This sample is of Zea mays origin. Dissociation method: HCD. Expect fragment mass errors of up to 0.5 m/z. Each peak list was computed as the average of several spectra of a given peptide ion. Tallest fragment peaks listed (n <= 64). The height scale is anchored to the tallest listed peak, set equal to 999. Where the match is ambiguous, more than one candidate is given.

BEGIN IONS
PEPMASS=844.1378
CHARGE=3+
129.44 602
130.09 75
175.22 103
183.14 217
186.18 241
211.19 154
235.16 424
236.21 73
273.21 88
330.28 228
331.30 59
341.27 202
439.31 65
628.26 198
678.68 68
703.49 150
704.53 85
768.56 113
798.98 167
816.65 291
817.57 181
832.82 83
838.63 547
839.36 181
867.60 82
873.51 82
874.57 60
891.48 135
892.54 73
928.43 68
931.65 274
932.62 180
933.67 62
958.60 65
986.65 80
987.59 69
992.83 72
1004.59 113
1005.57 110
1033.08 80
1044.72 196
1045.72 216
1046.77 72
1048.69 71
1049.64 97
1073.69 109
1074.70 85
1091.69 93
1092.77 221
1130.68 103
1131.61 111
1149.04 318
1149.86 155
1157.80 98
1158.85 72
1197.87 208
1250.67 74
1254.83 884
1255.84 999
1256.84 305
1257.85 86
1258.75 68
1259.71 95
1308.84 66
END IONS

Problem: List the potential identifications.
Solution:
- HPLAQETGGLSGKPLLDLSTNILR (99%)

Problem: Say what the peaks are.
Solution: {"y1": 175.22, "b2": 235.16, "b3-H2O": 330.28, "y11++": 628.26, "b14-H2O++": 678.68, "y6": 703.49, "y6 isotope": 704.53, "y7": 816.65, "y7 isotope": 817.57, "prec-H2O+++": 838.63, "b9-H2O": 873.51, "b9": 891.48, "b9 isotope": 892.54, "y18++": 928.43, "y8": 931.65, "y8 isotope": 932.62, "b10-H2O": 986.65, "y19++": 992.83, "b10": 1004.59, "y9": 1044.72, "b11-H2O": 1073.69, "b11-H2O isotope": 1074.70, "b11": 1091.69, "b12-H2O": 1130.68, "b12-NH3": 1131.61, "y22++": 1149.04, "y10": 1157.80, "y10 isotope": 1158.85, "y11": 1254.83, "b13-NH3": 1259.71}

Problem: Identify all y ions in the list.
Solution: y1, y6, y7, y8, y9, y10, y11, y18, y19 and y22.

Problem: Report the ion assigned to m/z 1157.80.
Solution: For m/z 1157.80, the assignment is y10: the last 10 residues (LLDLSTNILR), charge 1+.

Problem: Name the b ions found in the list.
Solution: b2, b9, b10 and b11.